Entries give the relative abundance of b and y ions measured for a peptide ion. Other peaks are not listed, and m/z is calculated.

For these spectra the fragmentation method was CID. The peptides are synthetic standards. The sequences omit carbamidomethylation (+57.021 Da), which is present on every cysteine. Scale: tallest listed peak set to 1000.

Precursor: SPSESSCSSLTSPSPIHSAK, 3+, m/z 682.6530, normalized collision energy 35
pic 272.12 intensité 20 = b3
pic 278.17 intensité 10 = y5++
pic 305.18 intensité 70 = y3
pic 326.69 intensité 50 = y6++
pic 370.21 intensité 30 = y7++
pic 401.17 intensité 90 = b4
pic 418.73 intensité 370 = y8++
pic 442.24 intensité 70 = y4
pic 462.25 intensité 270 = y9++
pic 488.20 intensité 40 = b5
pic 512.77 intensité 80 = y10++
pic 555.32 intensité 60 = y5
pic 569.32 intensité 60 = y11++
pic 575.23 intensité 30 = b6
pic 612.83 intensité 30 = y12++
pic 652.38 intensité 250 = y6
pic 656.35 intensité 120 = y13++
pic 735.26 intensité 40 = b7
pic 736.36 intensité 80 = y14++
pic 739.41 intensité 100 = y7
pic 779.88 intensité 310 = y15++
pic 822.29 intensité 40 = b8
pic 823.40 intensité 650 = y16++
pic 836.46 intensité 1000 = y8
pic 871.39 intensité 170 = b17++
pic 887.92 intensité 310 = y17++
pic 909.33 intensité 130 = b9
pic 914.90 intensité 40 = b18++
pic 923.49 intensité 360 = y9
pic 931.43 intensité 720 = y18++
pic 950.42 intensité 70 = b19++
pic 979.96 intensité 10 = y19++
pic 1022.41 intensité 110 = b10
pic 1024.54 intensité 280 = y10
pic 1123.46 intensité 40 = b11
pic 1137.63 intensité 10 = y11
pic 1210.49 intensité 50 = b12

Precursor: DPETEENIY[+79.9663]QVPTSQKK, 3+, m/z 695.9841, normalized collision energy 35
pic 213.09 intensité 80 = b2
pic 275.21 intensité 20 = y2
pic 296.18 intensité 10 = y5++
pic 342.13 intensité 220 = b3
pic 344.70 intensité 440 = y6++
pic 394.24 intensité 70 = y7++
pic 403.27 intensité 20 = y3
pic 443.18 intensité 160 = b4
pic 458.27 intensité 40 = y8++
pic 490.30 intensité 70 = y4
pic 572.22 intensité 110 = b5
pic 579.78 intensité 200 = y9++
pic 591.35 intensité 90 = y5
pic 636.32 intensité 80 = y10++
pic 688.40 intensité 890 = y6
pic 701.26 intensité 20 = b6
pic 757.87 intensité 290 = y12++
pic 787.47 intensité 130 = y7
pic 815.31 intensité 90 = b7
pic 822.39 intensité 540 = y13++
pic 872.91 intensité 1000 = y14++
pic 915.53 intensité 80 = y8
pic 928.39 intensité 860 = b8
pic 937.43 intensité 410 = y15++
pic 985.96 intensité 30 = y16++
pic 1158.56 intensité 50 = y9
pic 1171.42 intensité 50 = b9
pic 1299.48 intensité 120 = b10
pic 1398.55 intensité 70 = b11

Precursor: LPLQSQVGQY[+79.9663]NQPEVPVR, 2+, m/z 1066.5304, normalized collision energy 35
pic 371.24 intensité 370 = y3
pic 452.29 intensité 60 = b4
pic 470.31 intensité 240 = y4
pic 539.32 intensité 40 = b5
pic 599.35 intensité 30 = y5
pic 655.30 intensité 10 = y10++
pic 667.38 intensité 70 = b6
pic 696.40 intensité 1000 = y6
pic 733.35 intensité 10 = y12++
pic 766.45 intensité 190 = b7
pic 823.47 intensité 30 = b8
pic 824.46 intensité 130 = y7
pic 840.89 intensité 20 = y14++
pic 904.92 intensité 50 = y15++
pic 938.51 intensité 140 = y8
pic 951.53 intensité 60 = b9
pic 961.46 intensité 30 = y16++
pic 1009.99 intensité 110 = y17++
pic 1181.54 intensité 170 = y9
pic 1194.56 intensité 60 = b10
pic 1308.60 intensité 80 = b11
pic 1309.59 intensité 70 = y10
pic 1366.62 intensité 880 = y11
pic 1436.66 intensité 400 = b12
pic 1465.68 intensité 240 = y12
pic 1533.71 intensité 10 = b13
pic 1662.75 intensité 80 = b14
pic 1680.77 intensité 170 = y14
pic 1761.82 intensité 310 = b15
pic 1921.92 intensité 20 = y16
pic 1957.94 intensité 40 = b17

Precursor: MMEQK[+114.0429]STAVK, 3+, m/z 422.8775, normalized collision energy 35
pic 147.11 intensité 50 = y1
pic 246.18 intensité 60 = y2
pic 263.09 intensité 100 = b2
pic 317.22 intensité 80 = y3
pic 374.22 intensité 210 = y6++
pic 381.67 intensité 90 = b5++
pic 392.13 intensité 100 = b3
pic 418.27 intensité 20 = y4
pic 438.25 intensité 30 = y7++
pic 475.71 intensité 30 = b7++
pic 502.77 intensité 190 = y8++
pic 505.30 intensité 270 = y5
pic 511.23 intensité 50 = b8++
pic 520.19 intensité 80 = b4
pic 560.76 intensité 30 = b9++
pic 568.29 intensité 1000 = y9++
pic 747.44 intensité 10 = y6